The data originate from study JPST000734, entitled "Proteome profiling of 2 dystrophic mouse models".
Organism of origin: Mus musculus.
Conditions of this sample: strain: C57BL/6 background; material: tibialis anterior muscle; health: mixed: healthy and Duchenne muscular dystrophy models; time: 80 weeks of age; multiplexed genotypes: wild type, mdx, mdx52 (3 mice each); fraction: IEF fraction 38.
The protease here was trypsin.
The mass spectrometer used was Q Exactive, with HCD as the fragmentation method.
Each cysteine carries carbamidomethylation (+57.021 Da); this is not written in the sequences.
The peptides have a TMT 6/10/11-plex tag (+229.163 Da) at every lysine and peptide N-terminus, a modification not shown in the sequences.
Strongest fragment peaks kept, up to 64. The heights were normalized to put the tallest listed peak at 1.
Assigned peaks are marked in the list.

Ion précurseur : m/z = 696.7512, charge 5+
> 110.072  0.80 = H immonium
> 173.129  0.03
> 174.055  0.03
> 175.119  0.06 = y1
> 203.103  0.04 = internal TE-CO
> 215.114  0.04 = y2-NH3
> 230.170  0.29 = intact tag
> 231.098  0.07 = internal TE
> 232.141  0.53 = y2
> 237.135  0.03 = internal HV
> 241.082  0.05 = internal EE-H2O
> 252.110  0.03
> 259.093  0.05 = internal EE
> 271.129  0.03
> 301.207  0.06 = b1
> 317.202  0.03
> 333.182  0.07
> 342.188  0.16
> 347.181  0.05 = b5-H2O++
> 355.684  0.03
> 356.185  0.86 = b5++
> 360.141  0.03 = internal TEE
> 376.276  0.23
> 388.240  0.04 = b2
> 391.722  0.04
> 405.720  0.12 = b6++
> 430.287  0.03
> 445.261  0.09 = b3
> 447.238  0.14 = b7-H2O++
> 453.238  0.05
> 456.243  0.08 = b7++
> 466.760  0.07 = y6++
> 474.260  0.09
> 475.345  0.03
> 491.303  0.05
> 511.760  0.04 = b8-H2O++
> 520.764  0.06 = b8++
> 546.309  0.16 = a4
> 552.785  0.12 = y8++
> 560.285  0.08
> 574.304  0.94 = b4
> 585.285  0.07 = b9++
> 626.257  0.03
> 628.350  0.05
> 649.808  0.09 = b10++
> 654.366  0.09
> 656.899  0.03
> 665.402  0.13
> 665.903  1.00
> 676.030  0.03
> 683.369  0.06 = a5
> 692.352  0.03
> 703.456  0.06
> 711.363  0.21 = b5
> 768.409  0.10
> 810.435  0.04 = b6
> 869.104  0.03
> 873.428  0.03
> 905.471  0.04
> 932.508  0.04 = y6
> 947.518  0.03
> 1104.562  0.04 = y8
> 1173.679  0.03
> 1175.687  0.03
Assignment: ASGEHVTEEEIESLM(+31.99)KDGDKNNDGR
Confidence: 85%
Modified residues: dioxidation on M15
Precursor mass error: +3.0 ppm
Explained intensity: 66%
Bond coverage: 14 of 24
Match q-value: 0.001
Source protein: Troponin C, skeletal muscle (Tnnc2, P20801)
Position in protein: 122-146